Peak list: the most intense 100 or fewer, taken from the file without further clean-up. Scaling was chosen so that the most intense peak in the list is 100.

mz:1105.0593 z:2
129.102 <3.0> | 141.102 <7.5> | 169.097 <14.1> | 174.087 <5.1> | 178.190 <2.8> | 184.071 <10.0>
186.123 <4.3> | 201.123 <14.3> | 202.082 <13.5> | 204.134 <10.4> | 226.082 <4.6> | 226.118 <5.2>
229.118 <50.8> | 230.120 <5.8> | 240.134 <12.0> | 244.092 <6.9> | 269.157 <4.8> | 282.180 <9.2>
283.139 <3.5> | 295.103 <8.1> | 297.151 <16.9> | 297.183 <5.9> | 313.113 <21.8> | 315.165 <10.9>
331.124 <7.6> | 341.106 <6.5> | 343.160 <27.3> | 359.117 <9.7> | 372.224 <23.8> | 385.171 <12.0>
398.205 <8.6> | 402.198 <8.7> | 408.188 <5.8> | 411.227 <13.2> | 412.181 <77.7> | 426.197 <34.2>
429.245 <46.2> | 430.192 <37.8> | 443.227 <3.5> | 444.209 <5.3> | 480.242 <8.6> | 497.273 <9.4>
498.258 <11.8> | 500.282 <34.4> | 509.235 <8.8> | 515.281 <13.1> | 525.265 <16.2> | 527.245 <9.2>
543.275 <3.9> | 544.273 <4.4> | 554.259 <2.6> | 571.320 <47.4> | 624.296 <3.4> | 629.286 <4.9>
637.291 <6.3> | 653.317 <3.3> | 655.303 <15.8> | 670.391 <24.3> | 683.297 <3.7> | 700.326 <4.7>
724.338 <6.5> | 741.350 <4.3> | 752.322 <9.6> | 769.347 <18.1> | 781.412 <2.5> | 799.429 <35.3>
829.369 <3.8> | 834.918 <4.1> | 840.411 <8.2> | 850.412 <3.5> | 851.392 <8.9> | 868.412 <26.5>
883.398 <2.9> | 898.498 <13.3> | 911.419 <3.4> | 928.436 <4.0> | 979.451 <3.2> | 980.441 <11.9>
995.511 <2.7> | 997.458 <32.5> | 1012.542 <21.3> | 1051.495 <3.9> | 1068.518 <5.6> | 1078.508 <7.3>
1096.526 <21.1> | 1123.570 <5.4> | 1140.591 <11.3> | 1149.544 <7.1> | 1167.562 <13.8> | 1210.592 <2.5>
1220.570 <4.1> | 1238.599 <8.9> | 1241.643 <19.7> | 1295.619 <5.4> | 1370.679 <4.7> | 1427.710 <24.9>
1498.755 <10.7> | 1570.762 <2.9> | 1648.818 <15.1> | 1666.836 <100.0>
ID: VENSIPAAGETQNVEVAAGPAGK [secure, 99%]
Molecular formula: C93H153N27O35
Share of listed intensity explained: 70%
Backbone bonds with an ion: 18 of 22
Residues the ladder does not order: V1-E2, P6-A7, P20-A21, G22-K23
Labelled peaks: 1666.836 y18+, 412.181 b4-H2O+, 229.118 b2+, 571.320 y7+, 429.245 y5+, 430.192 b4+, 799.429 y9+, 500.282 y6+, 426.197 int PAAGE, 343.160 b3+, 1427.710 y15+, 670.391 y8+, 372.224 y4+, 313.113 int ENS-H2O, 1012.542 y11+, 1241.643 y13+, 525.265 b5-H2O+, 1648.818 y18-H2O+, 201.123 a2+, 169.097 int PA, 202.082 int NS, 898.498 y10+, 515.281 a5+, 240.134 int PAA, 498.258 y11-NH3++, 1140.591 y12+, 315.165 a3+, 1498.755 y16+, 204.134 y2+, 184.071 int NS-H2O, 527.245 int PAAGET, 282.180 int IPA, 402.198 a4+, 331.124 int ENS, 141.102 int PA-CO, 244.092 int EN, 230.120 b2+ isotope, 1123.570 y12-NH3+, 444.209 int ENSI, 226.118 int AGP, 174.087 int NS-CO, 1370.679 y14+, 226.082 int EN-H2O, 186.123 y2-H2O+, 543.275 b5+, 1051.495 b11-H2O+, 443.227 int TQNV, 283.139 int GPAG, 129.102 y1-H2O+, 995.511 y11-NH3+, 781.412 y9-H2O+

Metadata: The peptides result from digestion with trypsin. Instrument | Orbitrap Fusion Lumos.